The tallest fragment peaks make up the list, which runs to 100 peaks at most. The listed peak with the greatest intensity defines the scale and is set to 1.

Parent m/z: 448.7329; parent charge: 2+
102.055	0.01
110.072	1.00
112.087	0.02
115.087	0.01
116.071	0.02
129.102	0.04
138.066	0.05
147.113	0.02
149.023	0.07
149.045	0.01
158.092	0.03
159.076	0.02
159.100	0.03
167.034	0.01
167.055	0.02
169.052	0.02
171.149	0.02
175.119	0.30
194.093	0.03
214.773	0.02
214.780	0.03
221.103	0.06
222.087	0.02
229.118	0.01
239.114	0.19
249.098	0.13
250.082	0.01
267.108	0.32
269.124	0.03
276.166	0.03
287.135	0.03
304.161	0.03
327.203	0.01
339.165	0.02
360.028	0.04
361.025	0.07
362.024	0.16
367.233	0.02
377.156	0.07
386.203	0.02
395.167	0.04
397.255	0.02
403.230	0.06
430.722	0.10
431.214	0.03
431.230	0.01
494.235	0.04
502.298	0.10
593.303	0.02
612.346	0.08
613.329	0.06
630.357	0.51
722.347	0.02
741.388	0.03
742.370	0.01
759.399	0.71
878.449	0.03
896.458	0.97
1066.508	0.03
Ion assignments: y1 +R at 175.119, y2 +E at 304.161, y3 +V at 403.230, y4 +V at 502.298, y5 +Q at 630.357, y6 +E at 759.399, b2 +HE at 267.108, b3 +Q at 395.167, b4 +V at 494.235, b5 +V at 593.303, b6 +E at 722.347, y1-NH3 at 158.092, y2-NH3 at 287.135, y3-NH3 at 386.203, y5-H2O at 612.346, y5-NH3 at 613.329, y6-H2O at 741.388, y6-NH3 at 742.370, b2-H2O at 249.098, b3-H2O at 377.156, a2 at 239.114, prec at 896.458, internal-VE at 229.118, internal-QVV at 327.203, imm. E at 102.055, imm. H at 110.072, imm. R-NH3 at 112.087
Likeliest peptide: HEQVVER (confidence 99%)
Chemical formula: C37H61N13O13; Theoretical neutral mass: 895.4512 Da; Matched intensity: 82%; Backbone bonds with an ion: 6 of 6; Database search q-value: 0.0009; From protein: Kinetochore protein Spc24 (SPC24, Q8NBT2); Protein positions: 34-40; Taxon: Homo sapiens; Precursor neutral mass: 895.451 Da; Stretches of unproven order: none

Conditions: The sample material stems from Homo sapiens. Sample conditions: strain: U2OS; material: cell lysate pull-down (bound fraction); extract: nanotrap immunoprecipitation. Digestion of the proteins employed trypsin. The mass spectrometer was Q Exactive HF. Fragment m/z values are singly charged equivalents where a charge could be assigned, and as recorded otherwise.